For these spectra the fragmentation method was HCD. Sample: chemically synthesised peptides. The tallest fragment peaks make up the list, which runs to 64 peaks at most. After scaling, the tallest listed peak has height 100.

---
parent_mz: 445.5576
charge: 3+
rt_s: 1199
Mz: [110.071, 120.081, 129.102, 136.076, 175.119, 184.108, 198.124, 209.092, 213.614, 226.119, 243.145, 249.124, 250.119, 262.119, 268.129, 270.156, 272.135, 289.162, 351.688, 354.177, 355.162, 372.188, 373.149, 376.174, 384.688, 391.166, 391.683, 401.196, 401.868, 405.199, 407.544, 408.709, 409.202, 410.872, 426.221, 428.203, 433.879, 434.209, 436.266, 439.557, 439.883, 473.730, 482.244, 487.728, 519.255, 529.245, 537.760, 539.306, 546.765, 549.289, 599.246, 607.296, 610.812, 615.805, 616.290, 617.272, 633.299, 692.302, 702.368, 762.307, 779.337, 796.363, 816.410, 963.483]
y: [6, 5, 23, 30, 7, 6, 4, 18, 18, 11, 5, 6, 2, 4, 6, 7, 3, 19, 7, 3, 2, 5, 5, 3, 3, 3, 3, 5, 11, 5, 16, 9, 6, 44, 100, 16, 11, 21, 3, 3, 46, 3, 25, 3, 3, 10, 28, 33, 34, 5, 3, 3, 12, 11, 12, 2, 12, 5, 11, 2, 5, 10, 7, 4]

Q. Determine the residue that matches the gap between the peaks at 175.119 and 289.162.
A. Delta = 114.043; match: asparagine (N) (residue mass 114.043).

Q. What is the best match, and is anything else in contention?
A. NKEFNYLHNR (99%)

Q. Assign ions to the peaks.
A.
| m/z | ion |
|---|---|
| 175.119 | y1 |
| 289.162 | y2 |
| 426.221 | y3 |
| 213.614 | y3++ |
| 539.306 | y4 |
| 270.156 | y4++ |
| 702.368 | y5 |
| 351.688 | y5++ |
| 816.410 | y6 |
| 408.709 | y6++ |
| 963.483 | y7 |
| 482.244 | y7++ |
| 546.765 | y8++ |
| 610.812 | y9++ |
| 407.544 | y9+++ |
| 243.145 | b2 |
| 372.188 | b3 |
| 519.255 | b4 |
| 633.299 | b5 |
| 796.363 | b6 |
| 272.135 | y2-NH3 |
| 473.730 | y7-NH3++ |
| 537.760 | y8-H2O++ |
| 226.119 | b2-NH3 |
| 354.177 | b3-H2O |
| 355.162 | b3-NH3 |
| 779.337 | b6-NH3 |
| 439.557 | parent-H2O+++ |
| 439.883 | parent-NH3+++ |
| 262.119 | int FN |
| 110.071 | Imm-H |
| 120.081 | Imm-F |
| 136.076 | Imm-Y |